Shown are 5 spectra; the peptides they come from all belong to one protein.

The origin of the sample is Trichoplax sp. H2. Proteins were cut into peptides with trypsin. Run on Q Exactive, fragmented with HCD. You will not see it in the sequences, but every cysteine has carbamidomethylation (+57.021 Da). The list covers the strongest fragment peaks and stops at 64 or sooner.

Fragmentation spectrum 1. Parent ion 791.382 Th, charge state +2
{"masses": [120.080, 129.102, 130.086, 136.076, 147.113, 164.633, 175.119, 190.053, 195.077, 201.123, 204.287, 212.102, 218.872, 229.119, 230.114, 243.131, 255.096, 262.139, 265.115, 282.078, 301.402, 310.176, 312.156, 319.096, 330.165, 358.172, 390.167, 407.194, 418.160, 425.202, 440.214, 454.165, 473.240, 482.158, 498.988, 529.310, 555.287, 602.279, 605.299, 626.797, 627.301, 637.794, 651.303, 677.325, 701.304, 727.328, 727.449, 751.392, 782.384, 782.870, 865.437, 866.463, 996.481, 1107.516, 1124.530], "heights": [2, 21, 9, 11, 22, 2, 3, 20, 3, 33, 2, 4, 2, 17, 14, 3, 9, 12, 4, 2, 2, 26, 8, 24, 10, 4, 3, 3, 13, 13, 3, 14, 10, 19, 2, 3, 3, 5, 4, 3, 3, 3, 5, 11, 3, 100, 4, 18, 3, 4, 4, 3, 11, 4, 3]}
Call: DLTQQMNPTKYDK
Confidence: secure
Fragment ions: 129.102 -> y1-H2O+ | 130.086 -> y1-NH3+ | 136.076 -> imm(Y) | 147.113 -> y1+ | 201.123 -> a2+ | 229.119 -> b2+ | 262.139 -> y2+ | 312.156 -> b3-H2O+ | 330.165 -> b3+ | 358.172 -> int TQQ | 407.194 -> y3-H2O+ | 425.202 -> y3+ | 440.214 -> b4-H2O+ | 626.797 -> y10++ | 627.301 -> y10++ M+1 | 677.325 -> y11++ | 751.392 -> y6+ | 782.384 -> parent-H2O++ | 782.870 -> parent-NH3++ | 865.437 -> y7+ | 996.481 -> y8+ | 1107.516 -> y9-NH3+ | 1124.530 -> y9+

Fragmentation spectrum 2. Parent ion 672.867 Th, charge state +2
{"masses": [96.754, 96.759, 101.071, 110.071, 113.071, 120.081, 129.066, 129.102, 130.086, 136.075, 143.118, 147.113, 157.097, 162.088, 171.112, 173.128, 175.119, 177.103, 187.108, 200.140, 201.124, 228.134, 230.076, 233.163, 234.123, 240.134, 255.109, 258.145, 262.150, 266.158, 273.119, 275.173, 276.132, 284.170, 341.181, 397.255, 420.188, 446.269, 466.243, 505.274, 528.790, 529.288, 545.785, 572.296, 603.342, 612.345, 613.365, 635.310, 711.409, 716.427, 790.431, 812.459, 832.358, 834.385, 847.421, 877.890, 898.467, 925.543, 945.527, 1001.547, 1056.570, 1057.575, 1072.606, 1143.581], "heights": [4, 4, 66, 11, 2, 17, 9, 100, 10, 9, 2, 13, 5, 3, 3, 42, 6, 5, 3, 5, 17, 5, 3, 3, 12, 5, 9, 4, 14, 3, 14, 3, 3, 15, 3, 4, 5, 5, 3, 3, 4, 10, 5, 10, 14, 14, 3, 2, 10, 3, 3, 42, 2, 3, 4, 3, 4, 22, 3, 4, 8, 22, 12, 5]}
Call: GSQFLTVSQLHK
Confidence: secure
Fragment ions: 101.071 -> imm(Q) | 110.071 -> imm(H) | 120.081 -> imm(F) | 129.102 -> y1-H2O+ | 130.086 -> y1-NH3+ | 147.113 -> y1+ | 255.109 -> b3-H2O+ | 266.158 -> y2-H2O+ | 273.119 -> b3+ | 284.170 -> y2+ | 397.255 -> y3+ | 420.188 -> b4+ | 466.243 -> int SQLH | 612.345 -> y5+ | 711.409 -> y6+ | 812.459 -> y7+ | 925.543 -> y8+ | 1072.606 -> y9+

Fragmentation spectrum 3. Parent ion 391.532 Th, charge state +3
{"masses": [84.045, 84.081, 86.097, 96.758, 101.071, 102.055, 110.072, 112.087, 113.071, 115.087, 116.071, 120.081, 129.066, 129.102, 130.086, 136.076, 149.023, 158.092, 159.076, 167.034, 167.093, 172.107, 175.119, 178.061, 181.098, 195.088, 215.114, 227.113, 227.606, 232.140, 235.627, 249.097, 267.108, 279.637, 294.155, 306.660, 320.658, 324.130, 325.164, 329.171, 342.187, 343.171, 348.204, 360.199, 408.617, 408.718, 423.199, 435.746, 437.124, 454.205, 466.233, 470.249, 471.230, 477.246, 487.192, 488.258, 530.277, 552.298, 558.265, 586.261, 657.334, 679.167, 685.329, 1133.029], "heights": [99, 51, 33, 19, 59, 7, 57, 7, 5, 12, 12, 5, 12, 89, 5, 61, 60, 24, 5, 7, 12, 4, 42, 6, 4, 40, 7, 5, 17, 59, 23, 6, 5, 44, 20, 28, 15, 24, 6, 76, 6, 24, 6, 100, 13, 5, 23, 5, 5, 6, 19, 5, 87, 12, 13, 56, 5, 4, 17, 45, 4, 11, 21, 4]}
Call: VGHEYVQQGR
Confidence: secure
Fragment ions: 84.045 -> imm(E-H2O) | 101.071 -> imm(Q) | 102.055 -> imm(E) | 110.072 -> imm(H) | 112.087 -> imm(R-NH3) | 129.102 -> a2+ | 136.076 -> imm(Y) | 158.092 -> y1-NH3+ | 167.093 -> int GH-CO | 175.119 -> y1+ | 195.088 -> int GH | 215.114 -> y2-NH3+ | 232.140 -> y2+ | 249.097 -> int HE-H2O | 267.108 -> int HE | 294.155 -> b3+ | 324.130 -> int GHE | 342.187 -> y3-H2O+ | 343.171 -> b6++ | 360.199 -> y3+ | 423.199 -> b4+ | 470.249 -> y4-H2O+ | 471.230 -> b8++ | 487.192 -> int GHEY | 488.258 -> y4+ | 558.265 -> a5+ | 586.261 -> b5+ | 657.334 -> a6+ | 685.329 -> b6+

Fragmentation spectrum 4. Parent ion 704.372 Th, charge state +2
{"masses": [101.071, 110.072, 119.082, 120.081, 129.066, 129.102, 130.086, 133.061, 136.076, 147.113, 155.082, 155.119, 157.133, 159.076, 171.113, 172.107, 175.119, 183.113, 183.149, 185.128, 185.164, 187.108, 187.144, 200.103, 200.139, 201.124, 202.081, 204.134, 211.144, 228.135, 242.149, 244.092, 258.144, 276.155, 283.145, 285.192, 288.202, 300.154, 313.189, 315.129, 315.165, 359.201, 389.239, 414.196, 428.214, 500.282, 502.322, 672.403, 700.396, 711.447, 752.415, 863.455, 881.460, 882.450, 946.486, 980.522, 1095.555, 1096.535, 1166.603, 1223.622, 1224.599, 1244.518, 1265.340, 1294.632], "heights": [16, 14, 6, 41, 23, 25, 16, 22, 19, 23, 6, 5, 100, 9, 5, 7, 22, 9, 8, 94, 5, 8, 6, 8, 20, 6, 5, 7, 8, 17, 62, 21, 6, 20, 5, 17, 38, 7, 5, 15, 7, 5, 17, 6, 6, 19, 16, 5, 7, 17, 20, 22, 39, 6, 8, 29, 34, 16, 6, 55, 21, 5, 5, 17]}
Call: IAGADVESYLLEK
Confidence: secure
Fragment ions: 101.071 -> int AG-CO | 129.066 -> int AG | 129.102 -> y1-H2O+ | 130.086 -> y1-NH3+ | 136.076 -> imm(Y) | 147.113 -> y1+ | 157.133 -> a2+ | 185.128 -> b2+ | 200.103 -> int AGA | 242.149 -> b3+ | 244.092 -> int GAD | 258.144 -> y2-H2O+ | 276.155 -> y2+ | 285.192 -> a4+ | 313.189 -> b4+ | 315.129 -> int AGAD | 389.239 -> y3+ | 428.214 -> b5+ | 502.322 -> y4+ | 752.415 -> y6+ | 863.455 -> y7-H2O+ | 881.460 -> y7+ | 980.522 -> y8+ | 1095.555 -> y9+ | 1166.603 -> y10+ | 1223.622 -> y11+

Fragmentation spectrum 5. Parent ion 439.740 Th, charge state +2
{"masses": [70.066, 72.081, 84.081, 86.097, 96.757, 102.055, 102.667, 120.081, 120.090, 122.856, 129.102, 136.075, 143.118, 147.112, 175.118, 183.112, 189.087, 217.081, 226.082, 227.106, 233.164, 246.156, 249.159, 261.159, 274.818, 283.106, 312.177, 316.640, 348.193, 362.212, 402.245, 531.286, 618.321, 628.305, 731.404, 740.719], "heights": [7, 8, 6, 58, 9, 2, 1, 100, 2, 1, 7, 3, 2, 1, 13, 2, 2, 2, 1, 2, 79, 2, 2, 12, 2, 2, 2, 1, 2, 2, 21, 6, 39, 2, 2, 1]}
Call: FLSEGVAR
Confidence: secure
Fragment ions: 72.081 -> imm(V) | 86.097 -> imm(L/I) | 102.055 -> imm(E) | 120.081 -> imm(F) | 175.118 -> y1+ | 189.087 -> int SE-CO | 217.081 -> int SE | 233.164 -> a2+ | 246.156 -> y2+ | 261.159 -> b2+ | 348.193 -> b3+ | 402.245 -> y4+ | 531.286 -> y5+ | 618.321 -> y6+ | 731.404 -> y7+

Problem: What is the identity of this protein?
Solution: Myosin motor domain-containing protein (TRIADDRAFT_20764, B3RQ46, Trichoplax adhaerens).

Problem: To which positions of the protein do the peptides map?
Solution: DLTQQMNPTKYDK (62-74), IAGADVESYLLEK (242-254), FLSEGVAR (296-303), VGHEYVQQGR (390-399), GSQFLTVSQLHK (616-627).

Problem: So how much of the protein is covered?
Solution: 7%, that is 56 of 850 residues.